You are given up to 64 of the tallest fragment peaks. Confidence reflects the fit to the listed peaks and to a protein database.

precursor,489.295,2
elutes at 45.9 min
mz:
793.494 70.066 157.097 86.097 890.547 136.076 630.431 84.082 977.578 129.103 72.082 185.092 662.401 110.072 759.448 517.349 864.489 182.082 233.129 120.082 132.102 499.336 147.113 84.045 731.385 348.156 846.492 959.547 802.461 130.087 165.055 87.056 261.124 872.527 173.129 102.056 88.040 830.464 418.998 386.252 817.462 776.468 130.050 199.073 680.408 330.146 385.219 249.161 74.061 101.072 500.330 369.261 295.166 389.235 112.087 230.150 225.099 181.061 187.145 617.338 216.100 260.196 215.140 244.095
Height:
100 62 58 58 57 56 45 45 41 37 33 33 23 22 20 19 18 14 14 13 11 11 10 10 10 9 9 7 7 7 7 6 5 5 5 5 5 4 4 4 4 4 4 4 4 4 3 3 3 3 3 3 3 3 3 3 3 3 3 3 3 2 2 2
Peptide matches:
* SPYIRTKL (confidence 99%)
Mods: none
Chemical formula: C45H76N12O12
Monoisotopic mass: 976.5706 Da
Intensity explained: 70%
Bond coverage: 7 of 7
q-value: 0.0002
Species: Homo sapiens
Order not fixed by the main ion series: none
Fragment annotation:
793.494 → y6
70.066 → P immonium
157.097 → a2
86.097 → L/I immonium
890.547 → y7
136.076 → Y immonium
630.431 → y5
84.082 → K-NH3 immonium
977.578 → prec
185.092 → b2
759.448 → internal-PYIRTK
517.349 → y4
233.129 → internal-PY-CO
132.102 → y1
499.336 → y4-H2O
348.156 → b3
846.492 → b7
261.124 → internal-PY
872.527 → y7-H2O
386.252 → internal-RTK
776.468 → y6-NH3
330.146 → b3-H2O
74.061 → T immonium
112.087 → R-NH3 immonium
230.150 → internal-TK
617.338 → b5
260.196 → y2

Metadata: Source species: Homo sapiens. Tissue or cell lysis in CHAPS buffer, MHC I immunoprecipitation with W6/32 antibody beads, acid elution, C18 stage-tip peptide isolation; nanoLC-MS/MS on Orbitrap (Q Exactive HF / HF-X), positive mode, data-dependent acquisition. Sample details: extract: MHC class I immunoprecipitated peptides. No protease step here; the peptides were measured undigested.